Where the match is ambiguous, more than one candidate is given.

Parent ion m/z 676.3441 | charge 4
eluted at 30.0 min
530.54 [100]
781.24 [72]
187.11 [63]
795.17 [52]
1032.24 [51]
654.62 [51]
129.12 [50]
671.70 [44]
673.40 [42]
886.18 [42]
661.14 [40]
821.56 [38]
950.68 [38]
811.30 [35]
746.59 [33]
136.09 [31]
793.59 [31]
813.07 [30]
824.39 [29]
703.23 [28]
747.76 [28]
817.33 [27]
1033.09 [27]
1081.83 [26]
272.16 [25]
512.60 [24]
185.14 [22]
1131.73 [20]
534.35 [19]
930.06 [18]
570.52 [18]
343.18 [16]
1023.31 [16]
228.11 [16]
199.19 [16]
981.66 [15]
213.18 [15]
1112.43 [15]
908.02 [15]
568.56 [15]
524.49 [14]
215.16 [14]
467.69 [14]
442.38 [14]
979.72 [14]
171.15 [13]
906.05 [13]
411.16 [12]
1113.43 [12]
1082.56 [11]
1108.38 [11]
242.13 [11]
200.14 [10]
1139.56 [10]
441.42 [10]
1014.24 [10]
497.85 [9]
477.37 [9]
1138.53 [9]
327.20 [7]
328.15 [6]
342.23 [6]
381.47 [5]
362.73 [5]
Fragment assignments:
y1-H2O: 129.12
immonium Y: 136.09
a2: 187.11
b2: 215.16
b3: 343.18
b4: 442.38
y10++: 570.52
b14++: 811.30
y14++: 821.56
y15++: 886.18
y16++: 950.68
y8: 981.66
y17++: 1032.24
y18++: 1081.83
y9: 1082.56
y10: 1139.56
Proposed peptide: TLQVVVYEEEEEDGTLKQHKEAK
ID confidence: 99%
Mods: none; Elemental formula: C117H188N30O43; Precursor error: +1.0 ppm; Share of listed intensity explained: 31%; Backbone bonds with an ion: 11 of 22; Residues whose order the peaks leave open: T1-L2, E10-D13, L16-K23

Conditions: Taxonomy: Mus musculus. The sample: strain: TX1072 female embryonic stem cell line or derived clone; material: embryonic stem cell nuclear extract; extract: anti-FLAG immunoprecipitation, on-bead digest. The enzyme used for digestion was trypsin. The measurements used Orbitrap Fusion as the mass spectrometer and HCD for fragmentation. Fragment m/z values are accurate only to about 0.5.